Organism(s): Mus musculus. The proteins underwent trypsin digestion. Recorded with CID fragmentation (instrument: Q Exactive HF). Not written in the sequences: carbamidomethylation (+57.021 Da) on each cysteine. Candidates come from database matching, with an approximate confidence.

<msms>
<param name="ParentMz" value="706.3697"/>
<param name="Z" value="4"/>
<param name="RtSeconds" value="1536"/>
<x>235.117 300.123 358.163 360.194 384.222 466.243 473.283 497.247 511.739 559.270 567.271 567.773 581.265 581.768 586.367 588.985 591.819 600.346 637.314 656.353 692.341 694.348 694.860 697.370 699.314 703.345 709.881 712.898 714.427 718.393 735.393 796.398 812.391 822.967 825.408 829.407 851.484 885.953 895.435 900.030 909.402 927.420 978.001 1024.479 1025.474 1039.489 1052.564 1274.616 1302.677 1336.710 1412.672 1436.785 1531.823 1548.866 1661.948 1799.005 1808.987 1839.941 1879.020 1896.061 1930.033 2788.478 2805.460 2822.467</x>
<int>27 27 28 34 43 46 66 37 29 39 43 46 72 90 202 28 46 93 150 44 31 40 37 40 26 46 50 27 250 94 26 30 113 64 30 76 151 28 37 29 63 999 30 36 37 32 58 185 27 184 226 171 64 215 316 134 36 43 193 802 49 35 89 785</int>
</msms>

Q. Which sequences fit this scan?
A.
  RPQDISDDPHLIVGNISNHQLIQGR | 0.99

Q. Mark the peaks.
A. 473.283 is y4 | 586.367 is y5 +L | 714.427 is y6 +Q | 851.484 is y7 +H | 1052.564 is y9 +SN | 1336.710 is y12 +GNI | 718.393 is y13^2+ +V | 1548.866 is y14 +I | 1661.948 is y15 +L | 1799.005 is y16 +H | 600.346 is y16^3+ | 1896.061 is y17 +P | 497.247 is b4 | 697.370 is b6 +IS | 812.391 is b7 +D | 927.420 is b8 +D | 1024.479 is b9 +P | 581.265 is b10^2+ +H | 1274.616 is b11 +L | 694.348 is b12^2+ +I | 885.953 is b16^2+ | 709.881 is y13-17^2+ | 1531.823 is y14-17 | 822.967 is y15-17^2+ | 1879.020 is y17-17 | 909.402 is b8-18 | 1839.941 is b17-18 | 2822.467 is precursor | 235.117 is int. PH | 384.222 is int. IVGN | 581.768 is b10^2+ isotope | 1025.474 is b9 isotope

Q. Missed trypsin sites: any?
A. Zero.

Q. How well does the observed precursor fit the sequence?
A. The mass error is -3.1 ppm, as the calculated m/z is 706.3719.